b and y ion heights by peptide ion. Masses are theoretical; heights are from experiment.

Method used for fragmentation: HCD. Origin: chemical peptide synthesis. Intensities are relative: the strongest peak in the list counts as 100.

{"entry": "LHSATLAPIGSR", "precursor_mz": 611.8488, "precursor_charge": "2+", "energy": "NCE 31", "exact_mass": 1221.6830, "m_z": [175.119, 251.150, 312.179, 338.182, 409.219, 510.267, 529.309, 555.307, 600.346, 623.351, 694.388, 713.430, 814.478, 885.515, 972.547, 1048.579], "abundance": [42, 100, 1, 20, 15, 16, 7, 18, 12, 1, 6, 7, 17, 19, 99, 1], "label": ["y1", "b2", "b6(2+)", "b3", "b4", "b5", "y5", "y11(2+)", "y6", "b6", "b7", "y7", "y8", "y9", "y10", "b11"]}

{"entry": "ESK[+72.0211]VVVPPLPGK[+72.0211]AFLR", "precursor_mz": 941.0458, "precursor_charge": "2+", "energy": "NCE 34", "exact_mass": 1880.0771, "m_z": [175.119, 288.203, 417.198, 435.271, 487.295, 506.309, 516.266, 535.821, 584.348, 588.337, 615.335, 714.403, 763.446, 860.499, 973.583, 1070.636, 1167.688, 1266.757, 1365.825, 1464.894], "abundance": [3, 1, 17, 1, 1, 1, 12, 1, 8, 1, 7, 1, 1, 9, 1, 5, 100, 16, 11, 3], "label": ["y1", "y2", "b3", "y3", "y8(2+)", "y4", "b4", "y9(2+)", "y10(2+)", "b11(2+)", "b5", "b6", "y6", "y7", "y8", "y9", "y10", "y11", "y12", "y13"]}

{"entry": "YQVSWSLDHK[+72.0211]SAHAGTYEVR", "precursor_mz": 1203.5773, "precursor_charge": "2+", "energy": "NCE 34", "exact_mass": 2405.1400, "m_z": [175.119, 274.187, 292.129, 391.198, 478.230, 566.293, 667.341, 714.355, 724.362, 795.400, 828.410, 871.926, 932.458, 964.966, 1003.496, 1008.482, 1058.016, 1090.528, 1116.511, 1116.521, 1290.644, 1316.627, 1427.703, 1542.729, 1611.755, 1655.814, 1742.846], "abundance": [34, 33, 100, 21, 6, 6, 6, 34, 36, 43, 10, 20, 47, 13, 38, 28, 15, 76, 13, 13, 43, 12, 74, 33, 8, 18, 24], "label": ["y1", "y2", "b2", "b3", "b4", "y4", "y5", "y12(2+)", "y6", "y7", "y14(2+)", "y15(2+)", "y8", "y16(2+)", "y9", "y17(2+)", "y18(2+)", "y10", "b9", "b19(2+)", "y11", "b10", "y12", "y13", "b13", "y14", "y15"]}

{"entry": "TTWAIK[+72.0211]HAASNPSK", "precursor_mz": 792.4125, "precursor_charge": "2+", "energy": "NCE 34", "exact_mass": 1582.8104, "m_z": [147.113, 203.103, 234.145, 331.198, 389.182, 445.241, 460.219, 506.265, 532.273, 562.807, 573.303, 598.325, 603.310, 674.347, 691.365, 741.889, 773.419, 811.406, 910.478, 981.515, 1011.522, 1052.552, 1124.606, 1195.643, 1253.627, 1381.722], "abundance": [40, 22, 55, 96, 28, 14, 51, 9, 33, 5, 11, 15, 35, 47, 30, 4, 5, 100, 17, 18, 74, 23, 45, 36, 28, 14], "label": ["y1", "b2", "y2", "y3", "b3", "y4", "b4", "y9(2+)", "y5", "y10(2+)", "b5", "y11(2+)", "y6", "y7", "y12(2+)", "y13(2+)", "b6", "y8", "b7", "b8", "y9", "b9", "y10", "y11", "b11", "y12"]}

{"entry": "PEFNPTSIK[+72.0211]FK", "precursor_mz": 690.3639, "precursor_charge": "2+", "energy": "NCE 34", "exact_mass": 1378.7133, "m_z": [147.113, 227.103, 294.181, 374.171, 494.297, 607.381], "abundance": [27, 100, 53, 57, 48, 31], "label": ["y1", "b2", "y2", "b3", "y3", "y4"]}

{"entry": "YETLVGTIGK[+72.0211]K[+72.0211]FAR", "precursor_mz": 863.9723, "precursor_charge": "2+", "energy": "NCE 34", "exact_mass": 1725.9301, "m_z": [175.119, 246.156, 293.113, 393.224, 394.161, 507.245, 532.809, 593.341, 606.313, 610.854, 793.457, 850.478, 963.562, 1064.610, 1121.631, 1220.700, 1333.784, 1434.832], "abundance": [8, 3, 25, 4, 24, 3, 1, 5, 1, 1, 5, 37, 17, 15, 100, 40, 7, 8], "label": ["y1", "y2", "b2", "y3", "b3", "b4", "y8(2+)", "y4", "b5", "y10(2+)", "y5", "y6", "y7", "y8", "y9", "y10", "y11", "y12"]}

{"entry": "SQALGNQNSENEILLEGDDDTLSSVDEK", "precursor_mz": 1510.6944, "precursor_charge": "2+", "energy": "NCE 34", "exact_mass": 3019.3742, "m_z": [216.098, 276.155, 287.135, 391.182, 664.315, 878.447, 1409.591], "abundance": [46, 79, 100, 43, 50, 64, 65], "label": ["b2", "y2", "b3", "y3", "y6", "y8", "y13"]}

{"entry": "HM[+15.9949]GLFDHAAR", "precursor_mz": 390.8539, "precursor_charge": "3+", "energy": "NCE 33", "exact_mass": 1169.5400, "m_z": [175.119, 227.630, 228.107, 246.156, 285.102, 285.143, 317.193, 342.123, 358.677, 415.219, 427.684, 443.730, 454.252, 455.207, 569.279, 602.276, 716.347, 717.302, 829.432, 886.453], "abundance": [52, 45, 1, 28, 13, 11, 100, 8, 16, 6, 1, 9, 78, 16, 48, 2, 44, 3, 3, 5], "label": ["y1", "y4(2+)", "b4(2+)", "y2", "b2", "y5(2+)", "y3", "b3", "y6(2+)", "y7(2+)", "b7(2+)", "y8(2+)", "y4", "b4", "y5", "b5", "y6", "b6", "y7", "y8"]}

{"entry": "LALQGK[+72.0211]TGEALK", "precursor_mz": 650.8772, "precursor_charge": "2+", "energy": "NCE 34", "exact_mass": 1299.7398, "m_z": [147.113, 185.128, 260.197, 298.213, 331.234, 409.735, 426.271, 460.277, 502.275, 517.298, 558.817, 594.335, 618.346, 818.462, 841.478, 875.483, 970.520, 1003.542, 1041.557, 1116.626, 1187.663], "abundance": [15, 59, 7, 8, 12, 2, 3, 2, 7, 19, 7, 1, 32, 11, 3, 100, 1, 29, 2, 28, 11], "label": ["y1", "b2", "y2", "b3", "y3", "y7(2+)", "b4", "y4", "y9(2+)", "y5", "y10(2+)", "y11(2+)", "y6", "y7", "b8", "y8", "b9", "y9", "b10", "y10", "y11"]}